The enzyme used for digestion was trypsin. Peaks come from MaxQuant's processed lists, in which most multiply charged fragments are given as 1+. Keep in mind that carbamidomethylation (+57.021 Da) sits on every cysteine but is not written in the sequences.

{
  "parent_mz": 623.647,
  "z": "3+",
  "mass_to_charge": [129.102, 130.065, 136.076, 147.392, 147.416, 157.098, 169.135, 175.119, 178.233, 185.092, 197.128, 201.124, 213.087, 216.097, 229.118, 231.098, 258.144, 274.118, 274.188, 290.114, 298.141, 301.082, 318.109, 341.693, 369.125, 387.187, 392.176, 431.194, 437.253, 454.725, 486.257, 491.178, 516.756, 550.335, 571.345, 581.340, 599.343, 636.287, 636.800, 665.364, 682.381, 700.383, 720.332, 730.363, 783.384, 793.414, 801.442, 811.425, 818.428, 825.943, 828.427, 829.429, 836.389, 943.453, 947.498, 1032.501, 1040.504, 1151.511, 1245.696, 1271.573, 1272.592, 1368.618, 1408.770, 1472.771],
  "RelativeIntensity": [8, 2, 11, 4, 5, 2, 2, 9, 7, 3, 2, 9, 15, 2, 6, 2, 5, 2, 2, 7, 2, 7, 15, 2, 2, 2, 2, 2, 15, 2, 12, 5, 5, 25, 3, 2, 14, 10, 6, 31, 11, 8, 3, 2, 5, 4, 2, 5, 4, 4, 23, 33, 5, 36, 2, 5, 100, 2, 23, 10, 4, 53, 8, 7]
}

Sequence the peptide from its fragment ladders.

A precursor at m/z 623.647 with charge 3+ means a neutral mass of 1867.919 Da.

The y ions, taken from the C-terminus, build up from water plus a proton (19.018):
y1 175.119: +156.101 = R
y2 274.188: +99.069 = V
y3 437.253: +163.065 = Y
y4 550.335: +113.082 = L/I
y5 665.364: +115.029 = D
y6 828.427: +163.063 = Y
y7 943.453: +115.026 = D
y8 1040.504: +97.051 = P
From the final y ion to the whole peptide (MH+): 828.42 = a gap that this step does not resolve

b series | from N-terminus | start H+ (1.007):
b2 258.144: +257.137 = a gap that could be E + K, or R + T
b3 387.187: +129.043 = E
b4 486.257: +99.070 = V
b5 599.343: +113.086 = L/I
b6 700.383: +101.040 = T
b7 829.429: +129.046 = E

Sequence with mass gaps: [257.137 Da]EVLTEPDYDLYVR. Read L as L or I.

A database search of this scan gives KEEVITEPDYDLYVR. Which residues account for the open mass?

Gap 257.137 -> KE (257.138)
The whole peptide comes to 1867.920 Da, against 1867.919 measured.

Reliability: high, 99%
Ion assignments: y1 175.119, y2 274.188, y3 437.253, y4 550.335, y5 665.364, y6 828.427, y7 943.453, y8 1040.504, b2 258.144, b3 387.187, b4 486.257, b5 599.343, b6 700.383, b7 829.429, b3-18^2+ 185.092, b6-18 682.381, b6-18^2+ 341.693, b7-18 811.425, a5 571.345, a7 801.442, int. EV-28 201.124, int. PD 213.087, int. EV 229.118, int. TE 231.098, int. PDYD 491.178, Imm-Y 136.076